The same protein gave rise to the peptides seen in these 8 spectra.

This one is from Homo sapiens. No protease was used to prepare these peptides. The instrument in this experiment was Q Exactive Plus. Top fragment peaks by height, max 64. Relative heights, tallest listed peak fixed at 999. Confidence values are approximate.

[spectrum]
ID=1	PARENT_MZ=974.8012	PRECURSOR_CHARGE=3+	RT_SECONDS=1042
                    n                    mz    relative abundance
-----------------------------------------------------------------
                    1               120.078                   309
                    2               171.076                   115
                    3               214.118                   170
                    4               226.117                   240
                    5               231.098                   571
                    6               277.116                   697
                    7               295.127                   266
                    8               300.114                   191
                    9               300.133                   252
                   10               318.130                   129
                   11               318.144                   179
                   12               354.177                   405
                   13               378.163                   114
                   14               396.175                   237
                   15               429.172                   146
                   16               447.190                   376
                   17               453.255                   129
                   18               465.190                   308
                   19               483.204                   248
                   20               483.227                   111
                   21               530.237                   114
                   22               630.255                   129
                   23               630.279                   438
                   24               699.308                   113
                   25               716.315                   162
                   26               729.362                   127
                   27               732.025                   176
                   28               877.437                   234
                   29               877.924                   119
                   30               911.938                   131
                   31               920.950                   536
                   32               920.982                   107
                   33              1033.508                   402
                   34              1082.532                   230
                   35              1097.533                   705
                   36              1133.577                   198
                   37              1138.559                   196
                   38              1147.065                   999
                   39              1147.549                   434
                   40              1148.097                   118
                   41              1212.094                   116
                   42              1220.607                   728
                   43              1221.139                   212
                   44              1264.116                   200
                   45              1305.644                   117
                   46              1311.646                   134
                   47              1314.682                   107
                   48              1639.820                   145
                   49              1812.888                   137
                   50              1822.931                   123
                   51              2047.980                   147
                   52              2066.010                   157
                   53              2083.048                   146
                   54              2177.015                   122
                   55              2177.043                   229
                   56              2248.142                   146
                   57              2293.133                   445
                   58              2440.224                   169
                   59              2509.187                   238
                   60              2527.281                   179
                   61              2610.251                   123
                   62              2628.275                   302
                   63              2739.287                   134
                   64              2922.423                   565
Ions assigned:
1147.065	b19++
1220.607	b20++
1097.533	b18++
277.116	y2-H2O
231.098	int. TE
920.950	b15++
2293.133	b19
630.279	y5
354.177	int. PQQ
1033.508	b17++
120.078	Imm-F
465.190	y4-H2O
2628.275	b22
295.127	y2
483.204	y4
226.117	int. PQ
2509.187	b21-H2O
396.175	y3
877.437	b14++
1082.532	y9
1264.116	b21++
1138.559	b19-NH3++
214.118	b2
2440.224	b20
716.315	b6
2066.010	b17
2047.980	b17-H2O
1639.820	b13
2739.287	b23-H2O
911.938	b15-H2O++
318.130	int. STE
2610.251	b22-H2O
2177.015	b18-NH3
1305.644	b22-H2O++
1212.094	b20-NH3++
378.163	y3-H2O
530.237	b5
Peptide matches:
#1 VNMGQWKIRAYYENSPQQVFSTEF, near certain

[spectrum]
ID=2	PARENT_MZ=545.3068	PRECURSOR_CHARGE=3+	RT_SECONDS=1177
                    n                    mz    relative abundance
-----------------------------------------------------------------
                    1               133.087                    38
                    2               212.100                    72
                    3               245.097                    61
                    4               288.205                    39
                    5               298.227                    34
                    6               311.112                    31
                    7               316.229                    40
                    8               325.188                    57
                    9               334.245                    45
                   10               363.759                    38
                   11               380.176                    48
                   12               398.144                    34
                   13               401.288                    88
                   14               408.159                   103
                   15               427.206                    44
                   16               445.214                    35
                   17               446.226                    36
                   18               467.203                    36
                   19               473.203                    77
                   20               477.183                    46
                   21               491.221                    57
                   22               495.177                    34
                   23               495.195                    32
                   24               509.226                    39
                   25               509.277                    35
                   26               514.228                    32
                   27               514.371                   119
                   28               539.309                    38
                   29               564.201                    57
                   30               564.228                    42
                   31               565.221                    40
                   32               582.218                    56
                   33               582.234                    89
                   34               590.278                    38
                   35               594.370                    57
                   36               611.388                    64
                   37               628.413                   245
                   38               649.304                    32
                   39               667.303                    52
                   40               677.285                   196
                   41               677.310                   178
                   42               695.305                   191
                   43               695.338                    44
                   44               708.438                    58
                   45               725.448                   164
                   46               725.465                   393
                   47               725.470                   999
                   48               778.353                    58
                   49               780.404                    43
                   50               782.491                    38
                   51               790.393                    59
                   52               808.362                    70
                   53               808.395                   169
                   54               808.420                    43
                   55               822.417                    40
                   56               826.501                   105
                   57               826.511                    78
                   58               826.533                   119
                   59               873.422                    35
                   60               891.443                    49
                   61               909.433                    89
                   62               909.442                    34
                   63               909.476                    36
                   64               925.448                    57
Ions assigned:
725.465	y6
628.413	y5
677.285	b6-H2O
695.305	b6
808.395	b7
514.371	y4
408.159	int. PM[Oxidation]Y
401.288	y3
826.511	y7
611.388	y5-NH3
790.393	b7-H2O
708.438	y6-NH3
564.201	b5-H2O
325.188	int. PNI
594.370	int. PNILR
582.218	b5
891.443	b8-H2O
477.183	b4-H2O
288.205	y2
539.309	prec-H2O+++
909.442	b8
495.195	b4
Peptide matches:
#1 SPM[Oxidation]YSIITPNILRL, near certain

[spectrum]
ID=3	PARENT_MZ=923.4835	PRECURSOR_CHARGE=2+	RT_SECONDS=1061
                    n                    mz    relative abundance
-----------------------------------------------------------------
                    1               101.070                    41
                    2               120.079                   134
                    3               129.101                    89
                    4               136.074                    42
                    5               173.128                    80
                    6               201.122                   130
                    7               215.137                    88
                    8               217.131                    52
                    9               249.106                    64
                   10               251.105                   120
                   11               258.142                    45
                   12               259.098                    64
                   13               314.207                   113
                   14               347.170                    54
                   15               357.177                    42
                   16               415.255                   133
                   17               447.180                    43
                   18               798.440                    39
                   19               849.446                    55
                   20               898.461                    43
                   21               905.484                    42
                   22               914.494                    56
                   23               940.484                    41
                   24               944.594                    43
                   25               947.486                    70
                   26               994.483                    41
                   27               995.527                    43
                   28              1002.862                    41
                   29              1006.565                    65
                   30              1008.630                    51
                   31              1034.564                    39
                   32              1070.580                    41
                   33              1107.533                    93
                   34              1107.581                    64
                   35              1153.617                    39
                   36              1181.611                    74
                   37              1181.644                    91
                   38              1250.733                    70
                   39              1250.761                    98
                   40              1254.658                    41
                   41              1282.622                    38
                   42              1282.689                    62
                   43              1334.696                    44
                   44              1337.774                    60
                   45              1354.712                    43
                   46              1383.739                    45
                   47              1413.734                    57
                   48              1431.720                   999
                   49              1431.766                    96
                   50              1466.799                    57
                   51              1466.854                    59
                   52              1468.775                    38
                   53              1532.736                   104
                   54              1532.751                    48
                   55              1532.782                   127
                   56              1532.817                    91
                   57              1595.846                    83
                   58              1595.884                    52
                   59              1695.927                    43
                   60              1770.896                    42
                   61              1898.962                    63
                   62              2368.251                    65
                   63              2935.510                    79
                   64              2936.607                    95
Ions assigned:
1431.720	y12
415.255	b4
201.122	b2
251.105	y2
314.207	b3
1107.533	y9
215.137	int. IT
1595.846	b14
173.128	a2
1250.733	b11
1337.774	b12
1466.799	b13
914.494	prec-H2O++
1008.630	b9
1532.751	y13
798.440	b14++
Peptide matches:
#1 SIITPNILRLESEETM, near certain

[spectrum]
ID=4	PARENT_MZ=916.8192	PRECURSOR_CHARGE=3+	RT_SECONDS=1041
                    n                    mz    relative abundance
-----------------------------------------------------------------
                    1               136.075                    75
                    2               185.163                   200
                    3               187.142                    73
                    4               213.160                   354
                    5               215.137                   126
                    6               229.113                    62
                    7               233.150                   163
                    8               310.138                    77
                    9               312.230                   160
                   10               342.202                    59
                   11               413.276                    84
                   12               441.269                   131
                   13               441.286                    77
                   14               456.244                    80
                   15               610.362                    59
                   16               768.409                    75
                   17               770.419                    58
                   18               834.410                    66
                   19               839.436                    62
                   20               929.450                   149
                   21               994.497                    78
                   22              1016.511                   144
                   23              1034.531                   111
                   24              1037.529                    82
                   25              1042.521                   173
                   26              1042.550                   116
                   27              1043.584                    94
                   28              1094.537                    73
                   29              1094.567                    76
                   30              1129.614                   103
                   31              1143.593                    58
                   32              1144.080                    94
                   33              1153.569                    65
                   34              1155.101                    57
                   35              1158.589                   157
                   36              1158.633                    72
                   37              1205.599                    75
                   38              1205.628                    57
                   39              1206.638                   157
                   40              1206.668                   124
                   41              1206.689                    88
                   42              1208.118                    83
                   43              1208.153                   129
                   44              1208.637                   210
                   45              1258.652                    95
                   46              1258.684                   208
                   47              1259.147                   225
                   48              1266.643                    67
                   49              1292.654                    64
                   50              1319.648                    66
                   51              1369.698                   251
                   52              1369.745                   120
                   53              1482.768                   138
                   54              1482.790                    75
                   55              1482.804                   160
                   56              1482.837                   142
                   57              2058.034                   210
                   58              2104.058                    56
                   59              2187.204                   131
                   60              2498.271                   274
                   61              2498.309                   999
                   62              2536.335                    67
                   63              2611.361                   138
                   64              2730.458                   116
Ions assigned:
213.160	b2
2498.271	b21-H2O
1369.698	b11
1259.147	b21++ iso1
185.163	a2
233.150	y2
312.230	b3
1158.589	b19++
1206.638	b10
2611.361	b22-H2O
441.269	b4
215.137	y2-H2O
1258.652	b21++
1043.584	b9
413.276	a4
1208.118	b20++
1037.529	b17++
456.244	int. PTEK
136.075	Imm-Y
768.409	b7
1482.790	b12
2536.335	y21
1266.643	y11
342.202	int. IVE
Peptide matches:
#1 VIVEPTEKFYYIYNEKGLEVTIT, near certain

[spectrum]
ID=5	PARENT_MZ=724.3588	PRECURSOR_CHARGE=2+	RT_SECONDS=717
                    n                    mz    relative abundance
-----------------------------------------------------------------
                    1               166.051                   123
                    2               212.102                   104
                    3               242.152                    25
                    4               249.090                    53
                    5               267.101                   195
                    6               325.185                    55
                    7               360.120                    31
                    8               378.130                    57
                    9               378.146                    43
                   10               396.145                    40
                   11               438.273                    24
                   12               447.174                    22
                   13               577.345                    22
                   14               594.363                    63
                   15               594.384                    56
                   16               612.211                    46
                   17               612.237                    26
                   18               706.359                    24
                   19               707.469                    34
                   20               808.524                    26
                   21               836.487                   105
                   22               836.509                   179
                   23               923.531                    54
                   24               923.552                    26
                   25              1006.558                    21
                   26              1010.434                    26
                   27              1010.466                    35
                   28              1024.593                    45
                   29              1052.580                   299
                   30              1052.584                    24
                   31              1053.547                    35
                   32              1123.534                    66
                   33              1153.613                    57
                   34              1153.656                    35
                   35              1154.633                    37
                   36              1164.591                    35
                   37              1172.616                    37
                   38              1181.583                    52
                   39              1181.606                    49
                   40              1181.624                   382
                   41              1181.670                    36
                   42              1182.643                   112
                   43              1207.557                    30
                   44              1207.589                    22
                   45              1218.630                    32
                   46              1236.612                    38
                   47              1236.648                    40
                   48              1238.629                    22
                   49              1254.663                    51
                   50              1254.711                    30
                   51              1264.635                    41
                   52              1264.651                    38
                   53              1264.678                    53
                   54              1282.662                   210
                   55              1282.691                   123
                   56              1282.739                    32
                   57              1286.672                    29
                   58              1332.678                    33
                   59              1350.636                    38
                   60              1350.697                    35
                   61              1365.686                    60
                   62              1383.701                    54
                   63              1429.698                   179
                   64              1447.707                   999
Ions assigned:
1447.707	prec
1181.624	b10
1052.580	b9
1282.662	b11
267.101	y2
836.509	b7
166.051	y1
212.102	b2
1123.534	y9
594.363	b5
1153.613	a10
378.130	y3-H2O
325.185	b3
923.531	b8
249.090	y2-H2O
1254.663	a11
612.211	y5
396.145	y3
1350.636	y11
1236.612	y10
1264.651	b11-H2O
1172.616	y10-CH4SO
1164.591	b10-NH3
707.469	b6
1010.434	y8
438.273	b4
577.345	b5-NH3
447.174	int. SEET
Peptide matches:
#1 PNILRLESEETM[Oxidation], near certain

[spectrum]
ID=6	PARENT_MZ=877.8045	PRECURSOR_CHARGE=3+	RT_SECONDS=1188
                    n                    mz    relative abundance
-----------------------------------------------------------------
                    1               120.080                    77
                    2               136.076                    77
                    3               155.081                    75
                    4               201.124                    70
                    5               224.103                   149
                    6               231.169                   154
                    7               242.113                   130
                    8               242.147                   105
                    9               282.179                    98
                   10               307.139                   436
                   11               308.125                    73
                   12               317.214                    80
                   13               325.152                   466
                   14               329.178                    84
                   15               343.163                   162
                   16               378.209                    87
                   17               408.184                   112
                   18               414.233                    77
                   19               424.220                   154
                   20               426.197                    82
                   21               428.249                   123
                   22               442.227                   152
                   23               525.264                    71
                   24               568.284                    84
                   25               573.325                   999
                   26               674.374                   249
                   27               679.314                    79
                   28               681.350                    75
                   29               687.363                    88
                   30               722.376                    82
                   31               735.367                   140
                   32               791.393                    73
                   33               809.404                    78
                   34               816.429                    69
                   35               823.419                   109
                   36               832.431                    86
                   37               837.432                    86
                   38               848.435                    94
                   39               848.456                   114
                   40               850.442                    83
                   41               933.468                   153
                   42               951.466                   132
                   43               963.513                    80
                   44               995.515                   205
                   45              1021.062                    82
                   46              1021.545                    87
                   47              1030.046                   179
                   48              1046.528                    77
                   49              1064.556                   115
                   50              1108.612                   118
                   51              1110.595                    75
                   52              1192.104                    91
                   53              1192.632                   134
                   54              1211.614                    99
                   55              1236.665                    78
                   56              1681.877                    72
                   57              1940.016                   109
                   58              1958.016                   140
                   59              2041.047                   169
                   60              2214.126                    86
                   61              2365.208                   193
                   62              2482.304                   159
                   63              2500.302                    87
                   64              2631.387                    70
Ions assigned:
573.325	y6
674.374	y7
995.515	b9
1030.046	b18++
2041.047	b18-H2O
343.163	int. TPGS
2482.304	b23-H2O
231.169	y2
442.227	int. PGSTV
224.103	int. PGS-H2O
1958.016	b17
735.367	b7
242.113	int. PGS
428.249	b4
1108.612	b10
848.456	b8
1940.016	b17-H2O
282.179	b3-H2O
1192.104	b22-H2O++
1021.545	b18-NH3++
2500.302	b23
837.432	y8
832.431	b15-H2O++
1236.665	b11
120.080	Imm-F
136.076	Imm-Y
155.081	int. PG
308.125	int. SGY
1681.877	b15
201.124	int. SL
2631.387	prec
Peptide matches:
#1 VSLQSGYLFIQTDKTIYTPGSTVL, near certain

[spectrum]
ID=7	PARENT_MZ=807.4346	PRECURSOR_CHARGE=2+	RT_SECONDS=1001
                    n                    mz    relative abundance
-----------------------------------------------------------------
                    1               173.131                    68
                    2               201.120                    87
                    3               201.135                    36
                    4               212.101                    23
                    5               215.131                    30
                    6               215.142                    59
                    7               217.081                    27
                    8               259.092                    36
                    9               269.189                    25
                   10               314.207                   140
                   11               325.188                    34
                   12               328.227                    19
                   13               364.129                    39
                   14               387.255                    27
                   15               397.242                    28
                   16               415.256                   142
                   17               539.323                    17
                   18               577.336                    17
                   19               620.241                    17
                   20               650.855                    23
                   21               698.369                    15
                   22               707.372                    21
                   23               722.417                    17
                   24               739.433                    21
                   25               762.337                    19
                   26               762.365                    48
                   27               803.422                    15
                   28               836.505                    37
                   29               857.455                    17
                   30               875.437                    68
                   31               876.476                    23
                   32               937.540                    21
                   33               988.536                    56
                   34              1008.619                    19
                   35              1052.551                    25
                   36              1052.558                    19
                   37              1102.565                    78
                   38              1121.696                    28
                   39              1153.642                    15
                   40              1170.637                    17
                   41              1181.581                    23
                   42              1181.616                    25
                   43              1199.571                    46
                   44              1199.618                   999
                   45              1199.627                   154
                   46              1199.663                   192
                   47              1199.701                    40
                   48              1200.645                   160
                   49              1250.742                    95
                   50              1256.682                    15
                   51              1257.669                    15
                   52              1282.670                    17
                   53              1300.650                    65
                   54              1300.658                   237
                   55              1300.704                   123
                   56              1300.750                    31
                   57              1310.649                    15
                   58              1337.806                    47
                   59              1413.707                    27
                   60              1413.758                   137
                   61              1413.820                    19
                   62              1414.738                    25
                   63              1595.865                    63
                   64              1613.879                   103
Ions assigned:
1300.658	y11
1199.627	y10
415.256	b4
314.207	b3
1413.758	y12
1613.879	prec
1250.742	b11
201.120	b2
1102.565	y9
173.131	a2
875.437	y7
988.536	y8
762.365	y6
364.129	y3
259.092	y2-H2O
325.188	int. PNI
397.242	b4-H2O
1121.696	b10
1181.616	y10-H2O
707.372	y12++
739.433	b7
1008.619	b9
1282.670	y11-H2O
722.417	b7-NH3
698.369	y12-H2O++
Peptide matches:
#1 SIITPNILRLESEE, near certain

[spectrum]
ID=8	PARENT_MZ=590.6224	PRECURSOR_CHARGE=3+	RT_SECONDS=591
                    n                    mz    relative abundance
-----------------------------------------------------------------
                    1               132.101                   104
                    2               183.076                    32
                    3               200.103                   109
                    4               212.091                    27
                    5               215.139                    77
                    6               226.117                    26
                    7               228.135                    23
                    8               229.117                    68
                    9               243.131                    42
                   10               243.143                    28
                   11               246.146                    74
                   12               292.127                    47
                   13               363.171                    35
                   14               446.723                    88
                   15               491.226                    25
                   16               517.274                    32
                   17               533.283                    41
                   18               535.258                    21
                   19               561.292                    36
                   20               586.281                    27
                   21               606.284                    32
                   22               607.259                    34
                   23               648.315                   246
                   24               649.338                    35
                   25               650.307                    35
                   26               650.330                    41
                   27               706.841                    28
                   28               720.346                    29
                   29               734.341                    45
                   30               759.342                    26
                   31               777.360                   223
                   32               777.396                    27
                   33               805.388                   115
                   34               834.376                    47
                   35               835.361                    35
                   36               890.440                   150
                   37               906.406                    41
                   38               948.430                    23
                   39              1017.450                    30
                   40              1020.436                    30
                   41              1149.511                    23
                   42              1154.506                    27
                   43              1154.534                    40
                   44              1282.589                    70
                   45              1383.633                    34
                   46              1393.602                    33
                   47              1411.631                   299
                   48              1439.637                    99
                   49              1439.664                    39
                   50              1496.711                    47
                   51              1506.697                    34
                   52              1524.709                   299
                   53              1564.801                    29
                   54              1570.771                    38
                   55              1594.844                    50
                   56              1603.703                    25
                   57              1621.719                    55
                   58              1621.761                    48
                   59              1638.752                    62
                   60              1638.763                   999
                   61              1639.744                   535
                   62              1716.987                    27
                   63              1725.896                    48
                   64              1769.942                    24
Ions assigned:
1411.631	b12
1524.709	b13
777.360	y13-NH3++
805.388	b7
200.103	b2
132.101	y1
246.146	y2
1282.589	b11
229.117	y2-NH3
1638.752	b14
1621.719	b14-NH3
1496.711	a13
734.341	b6
1154.534	b10
1570.771	y13
363.171	b3
1383.633	a12
1506.697	b13-H2O
1393.602	b12-H2O
183.076	b2-NH3
1017.450	b9
777.396	a7
491.226	b4
228.135	y2-H2O
948.430	y8-NH3
Peptide matches:
#1 AQYQKDAPDHQELNL, near certain

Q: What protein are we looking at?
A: Complement C3 (C3, P01024).